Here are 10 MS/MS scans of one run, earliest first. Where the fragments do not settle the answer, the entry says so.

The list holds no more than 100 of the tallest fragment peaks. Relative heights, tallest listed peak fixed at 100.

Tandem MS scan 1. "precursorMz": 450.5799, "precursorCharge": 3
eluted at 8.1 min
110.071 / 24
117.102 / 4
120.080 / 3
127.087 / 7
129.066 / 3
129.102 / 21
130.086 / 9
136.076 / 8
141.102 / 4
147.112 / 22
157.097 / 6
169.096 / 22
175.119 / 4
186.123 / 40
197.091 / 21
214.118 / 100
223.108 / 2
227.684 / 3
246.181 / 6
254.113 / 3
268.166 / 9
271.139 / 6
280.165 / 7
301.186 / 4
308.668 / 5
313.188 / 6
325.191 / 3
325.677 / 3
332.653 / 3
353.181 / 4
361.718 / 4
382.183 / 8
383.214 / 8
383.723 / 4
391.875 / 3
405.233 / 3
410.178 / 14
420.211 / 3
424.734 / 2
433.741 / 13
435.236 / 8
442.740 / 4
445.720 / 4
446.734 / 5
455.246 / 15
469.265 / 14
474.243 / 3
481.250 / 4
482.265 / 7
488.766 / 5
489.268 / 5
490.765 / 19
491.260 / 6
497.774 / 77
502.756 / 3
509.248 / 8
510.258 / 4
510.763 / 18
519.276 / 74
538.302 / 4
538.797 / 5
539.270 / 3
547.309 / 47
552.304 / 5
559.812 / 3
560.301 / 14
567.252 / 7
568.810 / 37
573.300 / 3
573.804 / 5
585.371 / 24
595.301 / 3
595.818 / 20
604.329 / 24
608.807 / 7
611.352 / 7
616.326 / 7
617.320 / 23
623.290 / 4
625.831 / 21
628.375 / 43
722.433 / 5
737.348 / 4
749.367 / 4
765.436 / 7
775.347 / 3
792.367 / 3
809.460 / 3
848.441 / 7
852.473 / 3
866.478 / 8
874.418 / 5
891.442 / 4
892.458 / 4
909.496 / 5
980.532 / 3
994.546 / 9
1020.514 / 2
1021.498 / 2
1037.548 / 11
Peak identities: none
Proposed sequence: no reliable match

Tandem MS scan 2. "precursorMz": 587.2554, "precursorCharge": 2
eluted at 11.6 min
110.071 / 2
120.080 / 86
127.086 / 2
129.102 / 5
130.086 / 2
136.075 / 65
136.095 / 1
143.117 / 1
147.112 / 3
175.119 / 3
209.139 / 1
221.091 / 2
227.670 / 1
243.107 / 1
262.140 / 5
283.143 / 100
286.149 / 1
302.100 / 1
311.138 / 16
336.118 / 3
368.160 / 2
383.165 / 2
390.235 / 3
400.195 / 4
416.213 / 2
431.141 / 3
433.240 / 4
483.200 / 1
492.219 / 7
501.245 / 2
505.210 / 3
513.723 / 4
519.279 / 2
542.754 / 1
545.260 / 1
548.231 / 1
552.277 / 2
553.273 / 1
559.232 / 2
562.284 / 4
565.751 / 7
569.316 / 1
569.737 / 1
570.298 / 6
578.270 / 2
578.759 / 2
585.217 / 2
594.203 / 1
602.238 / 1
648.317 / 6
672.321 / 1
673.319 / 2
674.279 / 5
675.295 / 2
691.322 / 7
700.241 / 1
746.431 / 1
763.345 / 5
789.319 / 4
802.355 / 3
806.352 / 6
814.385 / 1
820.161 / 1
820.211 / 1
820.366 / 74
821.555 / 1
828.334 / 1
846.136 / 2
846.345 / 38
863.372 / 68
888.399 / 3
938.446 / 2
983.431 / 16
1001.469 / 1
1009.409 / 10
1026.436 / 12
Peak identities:
mz,ion
147.112,y1 +K
262.140,y2 +D
433.240,y3 +K[Carbamyl]
562.284,y4 +E
691.322,y5 +E
806.352,y6 +D
863.372,y7 +G
1026.436,y8 +Y
513.723,y8 2+
311.138,b2 +FY
368.160,b3 +G
129.102,y1-H2O
130.086,y1-NH3
416.213,y3-NH3
545.260,y4-NH3
673.319,y5-H2O
789.319,y6-NH3
846.345,y7-NH3
505.210,y8-NH3 2+
283.143,a2
221.091,int(YG)
302.100,int(GDE)
336.118,int(YGD)
431.141,int(GDEE)
120.080,immonium F
136.075,immonium Y
Proposed sequence: FYGDEEK[Carbamyl]DK
Probability: 90%
Alternative assignments: n/a

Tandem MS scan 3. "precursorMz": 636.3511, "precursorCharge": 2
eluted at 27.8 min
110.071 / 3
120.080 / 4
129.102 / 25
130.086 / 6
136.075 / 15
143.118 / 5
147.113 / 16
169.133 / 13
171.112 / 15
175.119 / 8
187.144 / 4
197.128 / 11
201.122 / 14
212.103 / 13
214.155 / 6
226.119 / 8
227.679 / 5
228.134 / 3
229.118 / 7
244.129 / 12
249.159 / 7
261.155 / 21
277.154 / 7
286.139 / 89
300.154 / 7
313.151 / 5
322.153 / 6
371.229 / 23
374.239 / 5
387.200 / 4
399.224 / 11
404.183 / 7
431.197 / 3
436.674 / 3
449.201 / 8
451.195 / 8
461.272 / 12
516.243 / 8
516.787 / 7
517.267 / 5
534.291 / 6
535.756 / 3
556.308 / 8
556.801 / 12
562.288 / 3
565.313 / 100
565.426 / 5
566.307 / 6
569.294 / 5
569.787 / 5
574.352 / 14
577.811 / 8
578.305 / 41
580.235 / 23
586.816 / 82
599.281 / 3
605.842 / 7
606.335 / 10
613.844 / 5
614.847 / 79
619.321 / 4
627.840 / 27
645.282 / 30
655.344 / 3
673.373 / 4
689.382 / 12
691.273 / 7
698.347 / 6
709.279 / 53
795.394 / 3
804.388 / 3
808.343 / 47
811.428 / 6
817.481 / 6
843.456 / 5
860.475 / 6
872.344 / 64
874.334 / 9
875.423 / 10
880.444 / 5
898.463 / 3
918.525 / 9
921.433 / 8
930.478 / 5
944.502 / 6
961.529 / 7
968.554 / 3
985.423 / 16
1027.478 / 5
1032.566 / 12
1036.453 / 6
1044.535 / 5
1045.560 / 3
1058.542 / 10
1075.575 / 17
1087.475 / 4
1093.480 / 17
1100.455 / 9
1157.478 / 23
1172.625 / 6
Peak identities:
mz,ion
147.113,y1 +K
261.155,y2 +N
374.239,y3 +L
461.272,y4 +S
574.352,y5 +L
689.382,y6 +D
860.475,y7 +K[Carbamyl]
961.529,y8 +T
1075.575,y9 +N
1172.625,y10 +P
586.816,y10 2+
197.128,b2 +VP
698.347,b6
811.428,b7 +L
898.463,b8 +S
129.102,y1-H2O
130.086,y1-NH3
244.129,y2-NH3
843.456,y7-NH3
944.502,y8-NH3
1058.542,y9-NH3
577.811,y10-H2O 2+
578.305,y10-NH3 2+
565.313,b5-H2O
880.444,b8-H2O
169.133,a2
627.840,precursor-NH3 2+
313.151,int(PNT)
387.200,int(NTK[Carbamyl])
599.281,int(PNTK[Carbamyl]D)
Proposed sequence: VPNTK[Carbamyl]DLSLNK
Probability: 85%
Alternative assignments: n/a

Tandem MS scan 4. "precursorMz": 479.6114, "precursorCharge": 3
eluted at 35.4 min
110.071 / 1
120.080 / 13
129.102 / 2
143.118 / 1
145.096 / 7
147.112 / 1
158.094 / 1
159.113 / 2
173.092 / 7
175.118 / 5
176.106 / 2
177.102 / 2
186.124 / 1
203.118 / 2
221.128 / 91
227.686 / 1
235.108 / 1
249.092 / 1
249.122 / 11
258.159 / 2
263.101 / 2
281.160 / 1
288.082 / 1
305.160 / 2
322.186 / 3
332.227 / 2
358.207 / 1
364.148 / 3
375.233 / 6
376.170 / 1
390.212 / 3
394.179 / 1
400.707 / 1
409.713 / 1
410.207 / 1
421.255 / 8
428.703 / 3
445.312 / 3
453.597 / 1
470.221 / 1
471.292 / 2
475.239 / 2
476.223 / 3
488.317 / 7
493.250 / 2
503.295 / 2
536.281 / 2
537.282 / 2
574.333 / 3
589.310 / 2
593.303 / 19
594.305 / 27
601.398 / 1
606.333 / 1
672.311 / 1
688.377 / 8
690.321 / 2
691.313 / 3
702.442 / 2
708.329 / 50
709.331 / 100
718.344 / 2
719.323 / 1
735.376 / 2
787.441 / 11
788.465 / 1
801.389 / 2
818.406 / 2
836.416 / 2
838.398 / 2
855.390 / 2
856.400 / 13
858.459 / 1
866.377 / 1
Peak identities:
mz,ion
147.112,y1 +K
375.233,y3 +GK[Carbamyl]
488.317,y4 +I
601.398,y5 +L
702.442,y6 +T
394.179,b3 +QQH
493.250,b4 +V
606.333,b5 +I
735.376,b6 +E
836.416,b7 +T
129.102,y1-H2O
358.207,y3-NH3
471.292,y4-NH3
376.170,b3-H2O
475.239,b4-H2O
476.223,b4-NH3
589.310,b5-NH3
718.344,b6-NH3
818.406,b7-H2O
409.713,b7-H2O 2+
410.207,b7-NH3 2+
110.071,immonium H
Proposed sequence: QQHVIETLIGK[Carbamyl]K
Probability: 35%
Alternative assignments: n/a

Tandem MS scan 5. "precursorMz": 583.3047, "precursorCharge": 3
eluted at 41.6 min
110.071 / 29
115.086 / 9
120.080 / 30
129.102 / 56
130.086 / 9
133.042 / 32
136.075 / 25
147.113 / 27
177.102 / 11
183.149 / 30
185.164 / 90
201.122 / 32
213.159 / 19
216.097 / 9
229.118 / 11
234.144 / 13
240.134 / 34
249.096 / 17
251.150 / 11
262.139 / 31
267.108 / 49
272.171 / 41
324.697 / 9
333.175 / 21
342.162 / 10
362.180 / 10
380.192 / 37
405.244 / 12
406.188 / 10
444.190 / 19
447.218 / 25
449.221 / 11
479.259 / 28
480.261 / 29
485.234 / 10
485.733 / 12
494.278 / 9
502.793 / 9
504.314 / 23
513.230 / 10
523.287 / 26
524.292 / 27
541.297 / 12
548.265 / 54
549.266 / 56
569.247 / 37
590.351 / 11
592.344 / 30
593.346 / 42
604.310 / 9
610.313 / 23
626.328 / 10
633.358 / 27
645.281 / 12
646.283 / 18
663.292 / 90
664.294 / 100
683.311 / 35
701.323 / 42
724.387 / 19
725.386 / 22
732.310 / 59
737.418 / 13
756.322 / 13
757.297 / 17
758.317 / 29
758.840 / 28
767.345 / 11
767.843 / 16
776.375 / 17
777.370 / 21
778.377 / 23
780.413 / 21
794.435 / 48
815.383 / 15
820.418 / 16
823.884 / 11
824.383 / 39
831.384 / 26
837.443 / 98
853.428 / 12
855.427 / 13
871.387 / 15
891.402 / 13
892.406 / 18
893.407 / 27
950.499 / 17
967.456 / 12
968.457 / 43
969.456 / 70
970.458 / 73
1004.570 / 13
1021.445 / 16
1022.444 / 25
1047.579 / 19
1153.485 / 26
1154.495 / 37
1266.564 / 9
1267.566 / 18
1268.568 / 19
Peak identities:
mz,ion
147.113,y1 +K
234.144,y2 +S
405.244,y3 +K[Carbamyl]
504.314,y4 +V
633.358,y5 +E
780.413,y6 +F
837.443,y7 +G
1047.579,y9 +PL
524.292,y9 2+
604.310,y10 2+ +C[Carbamidomethyl]
541.297,b5
701.323,b6 +C[Carbamidomethyl]
129.102,y1-H2O
130.086,y1-NH3
820.418,y7-NH3
240.134,b2-H2O
523.287,b5-H2O
683.311,b6-H2O
342.162,b6-H2O 2+
549.266,b10-H2O 2+
444.190,int(PSVC[Carbamidomethyl])
120.080,immonium F
133.042,immonium C(cam)
Proposed sequence: EKPSVC[Carbamidomethyl]PLGFEVK[Carbamyl]SK
Probability: 90%
Alternative assignments: n/a

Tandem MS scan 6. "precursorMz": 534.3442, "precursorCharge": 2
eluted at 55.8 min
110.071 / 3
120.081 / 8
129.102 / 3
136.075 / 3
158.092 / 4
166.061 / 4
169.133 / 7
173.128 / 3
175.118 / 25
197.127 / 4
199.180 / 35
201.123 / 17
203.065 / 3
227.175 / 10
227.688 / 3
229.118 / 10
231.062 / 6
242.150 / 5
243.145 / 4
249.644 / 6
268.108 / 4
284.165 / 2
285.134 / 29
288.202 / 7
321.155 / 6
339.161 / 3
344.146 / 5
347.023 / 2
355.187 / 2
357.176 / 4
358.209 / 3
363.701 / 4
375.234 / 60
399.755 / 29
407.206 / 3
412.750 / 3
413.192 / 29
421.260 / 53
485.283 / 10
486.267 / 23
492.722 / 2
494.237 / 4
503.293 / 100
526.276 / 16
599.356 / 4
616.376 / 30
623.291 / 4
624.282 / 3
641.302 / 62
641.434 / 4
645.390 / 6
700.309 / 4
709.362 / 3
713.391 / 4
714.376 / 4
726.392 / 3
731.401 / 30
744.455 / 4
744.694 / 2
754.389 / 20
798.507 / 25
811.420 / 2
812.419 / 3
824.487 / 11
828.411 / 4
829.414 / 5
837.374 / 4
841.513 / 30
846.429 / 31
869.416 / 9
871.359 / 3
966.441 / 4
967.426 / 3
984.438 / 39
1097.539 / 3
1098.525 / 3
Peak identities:
mz,ion
645.390,y5
744.455,y6 +V
841.513,y7 +P
421.260,y7 2+
227.175,b2 +II
129.102,y1-H2O
824.487,y7-NH3
412.750,y7-NH3 2+
199.180,a2
Proposed sequence: IIPVDK[Carbamyl]LVK
Probability: 25%
Alternative assignments: IIPVDKLVK[Carbamyl] - 10%

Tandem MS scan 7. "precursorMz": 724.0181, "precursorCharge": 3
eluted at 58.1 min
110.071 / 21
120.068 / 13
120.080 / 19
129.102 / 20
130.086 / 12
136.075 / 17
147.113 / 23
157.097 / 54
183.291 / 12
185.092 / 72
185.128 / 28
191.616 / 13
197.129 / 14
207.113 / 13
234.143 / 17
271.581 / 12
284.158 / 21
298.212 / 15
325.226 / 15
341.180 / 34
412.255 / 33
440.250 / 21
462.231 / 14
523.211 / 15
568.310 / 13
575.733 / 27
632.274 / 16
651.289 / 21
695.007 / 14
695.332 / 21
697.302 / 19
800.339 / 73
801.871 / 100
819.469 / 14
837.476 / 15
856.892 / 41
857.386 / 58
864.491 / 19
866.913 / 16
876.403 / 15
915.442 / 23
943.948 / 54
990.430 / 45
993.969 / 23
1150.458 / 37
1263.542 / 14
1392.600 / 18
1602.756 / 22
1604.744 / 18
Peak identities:
mz,ion
147.113,y1 +K
234.143,y2 +S
800.339,y7
1263.542,y11
632.274,y11 2+
1602.756,y14 +P[Oxidation]IL
801.871,y14 2+
915.442,y16 2+ +VQ
943.948,y17 2+ +G
695.007,y19 3+ +PV
185.092,b2 +SP
284.158,b3 +V
341.180,b4 +G
440.250,b5 +V
568.310,b6 +Q
129.102,y1-H2O
130.086,y1-NH3
856.892,y15-H2O 2+
857.386,y15-NH3 2+
157.097,a2
412.255,a5
197.129,int(PV)
110.071,immonium H
120.080,immonium F
Proposed sequence: SPVGVQP[Oxidation]ILNE[Dehydrated]HTFC[Carbamidomethyl]AGMSK
Probability: 35%
Alternative assignments: n/a

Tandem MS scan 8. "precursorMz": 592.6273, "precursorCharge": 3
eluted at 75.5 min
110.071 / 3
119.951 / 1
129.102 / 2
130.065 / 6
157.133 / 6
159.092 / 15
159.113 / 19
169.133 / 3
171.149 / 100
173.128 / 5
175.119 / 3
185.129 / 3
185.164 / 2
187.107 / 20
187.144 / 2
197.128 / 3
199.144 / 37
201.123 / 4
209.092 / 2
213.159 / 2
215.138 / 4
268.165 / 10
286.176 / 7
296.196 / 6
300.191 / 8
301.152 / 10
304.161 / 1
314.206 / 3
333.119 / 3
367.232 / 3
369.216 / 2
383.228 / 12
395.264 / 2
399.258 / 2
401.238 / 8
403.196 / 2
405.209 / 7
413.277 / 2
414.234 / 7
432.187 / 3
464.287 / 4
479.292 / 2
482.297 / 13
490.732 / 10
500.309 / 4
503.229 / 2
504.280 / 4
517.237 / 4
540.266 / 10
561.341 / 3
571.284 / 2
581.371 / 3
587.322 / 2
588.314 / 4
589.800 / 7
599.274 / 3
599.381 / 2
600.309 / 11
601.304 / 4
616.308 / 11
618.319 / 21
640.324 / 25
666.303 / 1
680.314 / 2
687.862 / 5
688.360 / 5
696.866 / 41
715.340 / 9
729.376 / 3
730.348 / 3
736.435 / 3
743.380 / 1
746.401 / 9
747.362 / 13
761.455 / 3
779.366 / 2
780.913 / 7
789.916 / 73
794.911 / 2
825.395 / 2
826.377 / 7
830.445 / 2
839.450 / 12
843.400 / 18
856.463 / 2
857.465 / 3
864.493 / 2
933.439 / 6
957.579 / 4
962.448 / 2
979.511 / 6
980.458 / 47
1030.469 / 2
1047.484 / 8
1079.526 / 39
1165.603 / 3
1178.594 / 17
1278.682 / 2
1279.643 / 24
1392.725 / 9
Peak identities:
mz,ion
175.119,y1 +R
304.161,y2 +E
405.209,y3 +T
504.280,y4 +V
618.319,y5 +N
747.362,y6 +E
933.439,y7 +W
1047.484,y8 +N
185.129,b2 +AI
403.196,b3 +W[Dioxidation]
517.237,b4 +N
616.308,b5 +V
600.309,y5-H2O
301.152,y5-NH3 2+
157.133,a2
588.314,a5
159.092,immonium W
Proposed sequence: AIW[Dioxidation]NVINWENVTER
Probability: 75%
Alternative assignments: n/a

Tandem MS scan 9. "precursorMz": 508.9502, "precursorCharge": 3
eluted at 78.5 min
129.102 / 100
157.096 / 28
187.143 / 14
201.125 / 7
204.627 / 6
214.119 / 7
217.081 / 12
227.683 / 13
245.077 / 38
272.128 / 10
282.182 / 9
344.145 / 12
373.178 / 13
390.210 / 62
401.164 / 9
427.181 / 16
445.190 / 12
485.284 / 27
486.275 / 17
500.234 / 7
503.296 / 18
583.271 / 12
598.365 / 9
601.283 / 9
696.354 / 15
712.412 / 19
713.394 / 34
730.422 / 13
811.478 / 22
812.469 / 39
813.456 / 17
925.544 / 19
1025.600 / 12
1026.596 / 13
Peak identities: none
Proposed sequence: no peptide assigned

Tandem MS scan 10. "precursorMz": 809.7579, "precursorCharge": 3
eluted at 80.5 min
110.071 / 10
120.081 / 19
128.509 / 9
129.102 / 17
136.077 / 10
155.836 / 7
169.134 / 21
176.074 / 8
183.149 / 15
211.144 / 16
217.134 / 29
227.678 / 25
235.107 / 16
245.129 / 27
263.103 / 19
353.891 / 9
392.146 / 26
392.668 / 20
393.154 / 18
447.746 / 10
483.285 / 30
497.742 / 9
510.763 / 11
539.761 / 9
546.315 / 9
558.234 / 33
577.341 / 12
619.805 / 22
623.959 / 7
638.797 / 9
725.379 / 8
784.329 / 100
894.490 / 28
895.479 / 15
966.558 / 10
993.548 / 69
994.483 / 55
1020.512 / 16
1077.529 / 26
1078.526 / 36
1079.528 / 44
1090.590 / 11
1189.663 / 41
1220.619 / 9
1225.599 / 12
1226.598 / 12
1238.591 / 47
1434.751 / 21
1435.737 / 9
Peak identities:
mz,ion
558.234,y5
784.329,y7 +PE
392.668,y7 2+
994.483,y9 +PI
497.742,y9 2+
1238.591,y11 +PF
619.805,y11 2+
1079.528,y20 2+
577.341,b6
894.490,b9 +LM[Oxidation]G
447.746,b9 2+
993.548,b10 +V
1090.590,b11 +P
1189.663,b12 +V
129.102,y1-H2O
183.149,int(PI-CO)
211.144,int(PI)
217.134,int(PF-CO)
245.129,int(PF)
110.071,immonium H
120.081,immonium F
Proposed sequence: AVVHGILM[Oxidation]GVPVPFPIPEPD[Dehydrated]GC[Carbamidomethyl]K
Probability: 35%
Alternative assignments: n/a

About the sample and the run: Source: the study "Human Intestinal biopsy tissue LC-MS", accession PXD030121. Organism of origin: Homo sapiens. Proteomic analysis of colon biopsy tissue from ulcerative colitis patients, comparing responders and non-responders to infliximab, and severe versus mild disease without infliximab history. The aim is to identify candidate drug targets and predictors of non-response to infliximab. Biopsy ground in liquid nitrogen, TCA/acetone precipitation, urea solubilisation, reduction/alkylation, trypsin digestion; EASY-nLC 1200 nanoflow LC, Orbitrap Exploris 480, label-free. Sample details: material: colon biopsy tissue; clinical group: severe ulcerative colitis; treatment: none (no infliximab history). The peptides result from digestion with trypsin. Spectra were recorded on Orbitrap Exploris 480 using HCD fragmentation.